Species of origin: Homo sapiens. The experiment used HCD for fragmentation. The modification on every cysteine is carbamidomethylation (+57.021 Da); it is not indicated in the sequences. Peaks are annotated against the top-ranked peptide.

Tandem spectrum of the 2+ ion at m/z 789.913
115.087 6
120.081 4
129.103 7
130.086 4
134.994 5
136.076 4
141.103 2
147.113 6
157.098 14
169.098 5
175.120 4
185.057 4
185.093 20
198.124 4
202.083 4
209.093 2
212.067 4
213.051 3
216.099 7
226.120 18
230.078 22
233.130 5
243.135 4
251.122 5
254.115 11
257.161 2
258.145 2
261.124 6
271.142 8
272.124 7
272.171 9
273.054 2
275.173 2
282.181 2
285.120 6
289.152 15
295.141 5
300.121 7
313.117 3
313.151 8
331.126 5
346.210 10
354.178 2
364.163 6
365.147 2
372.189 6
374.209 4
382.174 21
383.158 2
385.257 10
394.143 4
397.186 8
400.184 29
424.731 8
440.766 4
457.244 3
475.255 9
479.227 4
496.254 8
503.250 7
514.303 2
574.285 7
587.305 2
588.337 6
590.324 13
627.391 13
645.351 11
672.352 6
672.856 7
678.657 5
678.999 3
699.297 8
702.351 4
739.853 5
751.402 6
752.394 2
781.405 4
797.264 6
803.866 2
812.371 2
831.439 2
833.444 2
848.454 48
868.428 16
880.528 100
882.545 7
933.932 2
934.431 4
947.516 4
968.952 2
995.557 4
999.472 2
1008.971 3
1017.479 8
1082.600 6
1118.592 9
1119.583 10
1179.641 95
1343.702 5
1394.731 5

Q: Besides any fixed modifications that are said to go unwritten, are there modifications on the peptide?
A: No, none.

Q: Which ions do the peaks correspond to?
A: 157.098 (a2); 175.120 (y1); 185.093 (b2); 198.124 (int QP-CO); 216.099 (int SQ); 226.120 (int QP); 243.135 (int LE); 254.115 (b3-H2O); 272.124 (b3); 272.171 (y2); 295.141 (int PSQ-H2O); 300.121 (int PSD); 313.151 (int PSQ); 372.189 (a4); 382.174 (b4-H2O); 383.158 (b4-NH3); 385.257 (y3); 400.184 (b4); 440.766 (y8(2+)); 479.227 (b5-H2O); 514.303 (y4); 590.324 (y11(2+)); 645.351 (y12-H2O(2+)); 699.297 (b7); 781.405 (p-NH3(2+)); 880.528 (y8); 934.431 (b10-H2O); 995.557 (y9); 1179.641 (y11); 1394.731 (y13)

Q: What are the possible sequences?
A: SPSQPSDPGVLELPR
Match confidence: 0.99